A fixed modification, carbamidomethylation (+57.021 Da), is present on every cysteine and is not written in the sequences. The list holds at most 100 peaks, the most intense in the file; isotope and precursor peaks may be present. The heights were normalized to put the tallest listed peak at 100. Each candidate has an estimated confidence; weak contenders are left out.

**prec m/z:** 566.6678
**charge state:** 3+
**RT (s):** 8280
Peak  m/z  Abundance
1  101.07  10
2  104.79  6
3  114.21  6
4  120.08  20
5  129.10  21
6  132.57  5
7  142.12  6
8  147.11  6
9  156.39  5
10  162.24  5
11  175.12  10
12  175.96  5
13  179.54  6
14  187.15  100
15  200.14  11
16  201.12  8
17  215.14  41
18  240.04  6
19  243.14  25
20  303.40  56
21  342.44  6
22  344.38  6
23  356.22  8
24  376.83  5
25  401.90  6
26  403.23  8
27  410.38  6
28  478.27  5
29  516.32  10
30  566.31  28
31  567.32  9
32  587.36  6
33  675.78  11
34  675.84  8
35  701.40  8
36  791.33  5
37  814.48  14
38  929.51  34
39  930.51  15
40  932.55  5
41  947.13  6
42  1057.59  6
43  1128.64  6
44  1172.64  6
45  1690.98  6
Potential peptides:
#1 TIIEIAKDLNALVER [very strong, 99%]
Mods: none; Chemical formula: C75H132N20O24; Monoisotopic mass: 1696.9723 Da; Mass error: +5.4 ppm; Bonds covered: 10 of 14; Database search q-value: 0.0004; Source protein: Dihydrolipoamide acetyltransferase component of pyruvate dehydrogenase complex (Dbct, Q9VXY3); Residues: 348-362; Observed mass: 1696.982 Da; Residues whose order the peaks leave open: T1-I2, I3-I5, V13-E14
Labelled peaks: 187.15 = a2, 215.14 = b2, 929.51 = y8, 243.14 = int. IE, 930.51 = y8 13C, 814.48 = y7, 200.14 = int. AK, 175.12 = y1, 516.32 = y4, 403.23 = y3, 356.22 = int. IIE, 701.40 = y6, 1128.64 = y10, 587.36 = y5, 1057.59 = y9

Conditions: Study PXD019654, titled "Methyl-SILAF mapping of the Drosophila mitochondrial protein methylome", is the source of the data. The biological source of the sample is Drosophila melanogaster. Protein digestion was performed with trypsin. The data were collected using HCD fragmentation.